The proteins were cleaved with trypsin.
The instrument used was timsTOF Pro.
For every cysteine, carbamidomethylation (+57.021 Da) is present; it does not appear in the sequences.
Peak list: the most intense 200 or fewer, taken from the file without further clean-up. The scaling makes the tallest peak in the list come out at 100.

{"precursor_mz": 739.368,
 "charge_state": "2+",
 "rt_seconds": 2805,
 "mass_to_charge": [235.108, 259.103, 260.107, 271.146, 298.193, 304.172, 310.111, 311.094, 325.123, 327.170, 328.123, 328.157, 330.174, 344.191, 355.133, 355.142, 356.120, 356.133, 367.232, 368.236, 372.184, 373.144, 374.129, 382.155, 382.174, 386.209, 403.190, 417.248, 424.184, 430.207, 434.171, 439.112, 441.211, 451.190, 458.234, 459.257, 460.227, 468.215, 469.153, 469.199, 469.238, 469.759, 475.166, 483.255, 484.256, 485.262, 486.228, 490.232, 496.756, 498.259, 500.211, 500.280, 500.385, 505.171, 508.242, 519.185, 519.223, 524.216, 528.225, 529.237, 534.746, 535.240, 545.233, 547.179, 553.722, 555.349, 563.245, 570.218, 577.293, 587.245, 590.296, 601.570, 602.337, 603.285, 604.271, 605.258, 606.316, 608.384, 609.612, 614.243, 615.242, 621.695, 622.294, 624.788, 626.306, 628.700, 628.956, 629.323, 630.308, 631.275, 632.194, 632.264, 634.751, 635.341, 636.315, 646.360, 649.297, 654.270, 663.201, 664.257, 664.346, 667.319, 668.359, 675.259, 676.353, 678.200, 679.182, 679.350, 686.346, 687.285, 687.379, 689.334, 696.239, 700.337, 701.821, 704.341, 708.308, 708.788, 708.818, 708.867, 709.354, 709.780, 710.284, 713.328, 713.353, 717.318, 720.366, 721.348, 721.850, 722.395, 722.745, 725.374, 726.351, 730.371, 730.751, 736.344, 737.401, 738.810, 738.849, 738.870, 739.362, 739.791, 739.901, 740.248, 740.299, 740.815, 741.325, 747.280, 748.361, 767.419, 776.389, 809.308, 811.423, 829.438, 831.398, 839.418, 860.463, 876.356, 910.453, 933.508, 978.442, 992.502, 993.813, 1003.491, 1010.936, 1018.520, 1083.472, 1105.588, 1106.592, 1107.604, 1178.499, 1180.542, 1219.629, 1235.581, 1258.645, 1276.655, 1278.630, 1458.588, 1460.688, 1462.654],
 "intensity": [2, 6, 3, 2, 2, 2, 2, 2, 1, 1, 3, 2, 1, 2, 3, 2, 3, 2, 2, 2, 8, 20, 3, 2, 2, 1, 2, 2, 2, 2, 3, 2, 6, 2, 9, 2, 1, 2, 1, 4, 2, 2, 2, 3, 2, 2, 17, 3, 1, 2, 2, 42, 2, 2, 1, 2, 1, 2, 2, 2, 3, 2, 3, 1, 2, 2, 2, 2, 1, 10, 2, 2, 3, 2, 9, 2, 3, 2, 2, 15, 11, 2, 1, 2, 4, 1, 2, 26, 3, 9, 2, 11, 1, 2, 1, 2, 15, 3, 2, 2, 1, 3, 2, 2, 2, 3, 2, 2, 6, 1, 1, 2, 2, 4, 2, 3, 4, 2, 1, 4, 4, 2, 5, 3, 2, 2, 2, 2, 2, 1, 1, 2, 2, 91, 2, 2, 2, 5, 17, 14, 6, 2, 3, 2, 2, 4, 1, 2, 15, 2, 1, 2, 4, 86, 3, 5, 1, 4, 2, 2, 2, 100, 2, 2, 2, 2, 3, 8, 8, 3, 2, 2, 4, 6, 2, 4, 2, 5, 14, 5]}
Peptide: NSGNLYVTEPLDR
Probability: 0.99
Other contenders: n/a
Calculated monoisotopic mass: 1476.7209 Da | Bond coverage: 8 of 12 | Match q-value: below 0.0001 | Order not shown by the fragments: N1-S2, P10-R13
Assigned peaks: 259.103 -> b3, 355.133 -> b4-H2O, 356.120 -> b4-NH3, 372.184 -> int. SGNL, 373.144 -> b4, 458.234 -> a5, 468.215 -> b5-H2O, 469.199 -> b5-NH3, 483.255 -> y4-NH3, 484.256 -> y4-NH3 iso1, 486.228 -> b5, 496.756 -> y8(2+), 500.280 -> y4, 629.323 -> y5, 630.308 -> y11-NH3(2+), 631.275 -> b6-H2O, 632.264 -> b6-NH3, 649.297 -> b6, 720.366 -> a7, 730.371 -> y6, 739.362 -> p(2+), 748.361 -> b7, 811.423 -> y7-H2O, 829.438 -> y7, 831.398 -> b8-H2O, 978.442 -> b9, 992.502 -> y8, 1105.588 -> y9, 1106.592 -> y9 iso1, 1107.604 -> y9 iso2, 1219.629 -> y10, 1258.645 -> y11-H2O, 1276.655 -> y11